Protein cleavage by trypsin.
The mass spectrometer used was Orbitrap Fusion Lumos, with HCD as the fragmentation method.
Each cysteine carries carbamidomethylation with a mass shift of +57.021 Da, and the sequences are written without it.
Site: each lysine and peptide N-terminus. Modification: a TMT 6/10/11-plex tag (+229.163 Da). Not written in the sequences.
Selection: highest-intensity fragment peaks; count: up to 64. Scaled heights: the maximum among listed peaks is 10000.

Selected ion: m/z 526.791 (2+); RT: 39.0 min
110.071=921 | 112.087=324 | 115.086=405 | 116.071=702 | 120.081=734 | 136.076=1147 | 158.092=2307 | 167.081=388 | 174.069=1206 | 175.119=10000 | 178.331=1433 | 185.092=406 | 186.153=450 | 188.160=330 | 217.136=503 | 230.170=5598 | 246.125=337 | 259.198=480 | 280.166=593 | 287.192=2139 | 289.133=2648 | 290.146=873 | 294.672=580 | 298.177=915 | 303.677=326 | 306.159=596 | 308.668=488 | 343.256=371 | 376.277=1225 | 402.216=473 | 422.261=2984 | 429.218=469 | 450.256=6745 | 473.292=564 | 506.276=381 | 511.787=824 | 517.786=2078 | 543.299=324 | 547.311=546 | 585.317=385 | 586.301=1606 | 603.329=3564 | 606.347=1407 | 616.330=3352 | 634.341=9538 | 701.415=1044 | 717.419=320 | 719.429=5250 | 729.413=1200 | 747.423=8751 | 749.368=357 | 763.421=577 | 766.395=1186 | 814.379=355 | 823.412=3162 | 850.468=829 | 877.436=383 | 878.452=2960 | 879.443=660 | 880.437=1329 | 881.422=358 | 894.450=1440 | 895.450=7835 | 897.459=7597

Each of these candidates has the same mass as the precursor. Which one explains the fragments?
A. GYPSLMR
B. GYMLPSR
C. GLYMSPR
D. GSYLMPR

Choice A (GYPSLMR).

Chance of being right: 99%
Assignments: y1 175.119, b4 634.341, b5 747.423, b2 450.256, cleaved tag 230.170, a5 719.429, y5 603.329, b4-H2O 616.330, a2 422.261, y2-NH3 289.133, y1-NH3 158.092, b1 287.192, precursor-H2O^2+ 517.786, y5-NH3 586.301, a4 606.347, b5-H2O 729.413, y6 766.395, Imm-Y 136.076, int PSL 298.177, y2 306.159, int PSL-H2O 280.166, b3 547.311, a1 259.198, y3-NH3 402.216, int PSLM 429.218, int PS 185.092, int PS-H2O 167.081, y5-H2O 585.317, y4 506.276, y6-NH3 749.368, Imm-R-NH3 112.087